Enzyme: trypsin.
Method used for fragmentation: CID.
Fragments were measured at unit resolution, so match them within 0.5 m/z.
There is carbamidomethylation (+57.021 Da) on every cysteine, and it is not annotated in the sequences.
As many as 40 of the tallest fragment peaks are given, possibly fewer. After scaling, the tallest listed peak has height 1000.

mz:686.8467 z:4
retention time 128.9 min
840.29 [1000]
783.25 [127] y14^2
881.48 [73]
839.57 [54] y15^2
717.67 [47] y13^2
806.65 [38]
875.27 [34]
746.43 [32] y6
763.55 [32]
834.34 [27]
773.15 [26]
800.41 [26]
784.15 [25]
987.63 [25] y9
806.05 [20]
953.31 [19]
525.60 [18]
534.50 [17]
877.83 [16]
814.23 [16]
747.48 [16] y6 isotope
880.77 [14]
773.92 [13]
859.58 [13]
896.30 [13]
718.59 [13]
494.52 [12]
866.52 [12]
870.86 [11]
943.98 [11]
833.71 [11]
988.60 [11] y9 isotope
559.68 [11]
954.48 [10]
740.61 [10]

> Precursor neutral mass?
2743.358 Da, found by subtracting 1.00728 from the m/z and multiplying the difference by 4.

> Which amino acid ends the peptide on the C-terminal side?
K, that is, lysine.

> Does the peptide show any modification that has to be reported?
Negative.

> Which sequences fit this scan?
NLTENHMNIIMGEFIGALGEHIYK (0.99)

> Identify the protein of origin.
Ppx protein (ppx, Q6MP50, Bdellovibrio bacteriovorus), residues 190 to 213.

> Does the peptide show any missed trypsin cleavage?
None.

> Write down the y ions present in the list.
y6, y9, y13, y14 and y15.